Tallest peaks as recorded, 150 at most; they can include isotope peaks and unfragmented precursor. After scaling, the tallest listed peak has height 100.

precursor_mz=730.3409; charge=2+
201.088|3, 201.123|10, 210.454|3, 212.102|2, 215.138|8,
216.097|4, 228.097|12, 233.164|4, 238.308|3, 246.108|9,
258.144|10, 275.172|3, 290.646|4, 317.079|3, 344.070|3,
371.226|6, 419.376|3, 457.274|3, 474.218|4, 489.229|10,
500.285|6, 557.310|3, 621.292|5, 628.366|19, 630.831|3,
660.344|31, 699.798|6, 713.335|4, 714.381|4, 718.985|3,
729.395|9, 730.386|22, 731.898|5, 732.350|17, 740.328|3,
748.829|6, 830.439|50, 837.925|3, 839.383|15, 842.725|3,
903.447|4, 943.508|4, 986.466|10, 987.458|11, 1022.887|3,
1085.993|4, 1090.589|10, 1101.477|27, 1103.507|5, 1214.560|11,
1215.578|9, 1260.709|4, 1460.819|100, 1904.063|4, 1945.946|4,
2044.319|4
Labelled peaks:
* 228.097 = b(2)-H2O
* 246.108 = b(2)
* 258.144 = y(2)-NH3
* 275.172 = y(2)
* 474.218 = b(4)
* 621.292 = b(5)
* 839.383 = y(7)
* 986.466 = y(8)
* 1101.477 = y(9)
* 1214.560 = y(10)
Possible sequences:
- (+57.02)-STIDFTDANYQK (0.20)
- (+57.02)-STLDFTDANYQK (0.20)
- none of these (0.60)
I/L variants: identical fragment masses.
Observed mass: 1458.667 Da

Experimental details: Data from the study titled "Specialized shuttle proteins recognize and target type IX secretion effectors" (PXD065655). organism=Flavobacterium johnsoniae. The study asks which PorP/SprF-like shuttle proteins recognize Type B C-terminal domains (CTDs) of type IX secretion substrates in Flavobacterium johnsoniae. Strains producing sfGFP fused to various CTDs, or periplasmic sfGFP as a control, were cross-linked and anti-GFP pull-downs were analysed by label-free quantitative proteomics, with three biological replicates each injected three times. Experimental condition: strain: CJ1827 (streptomycin-resistant derivative of ATCC 17061); material: cell lysate; medium: Casitone Yeast Extract (CYE); extract: anti-GFP co-immunoprecipitation after DSSO cross-linking. The enzyme used for digestion was trypsin. The spectra were recorded on Q Exactive Plus. Charge deconvolution was applied to those fragments whose charge was readable.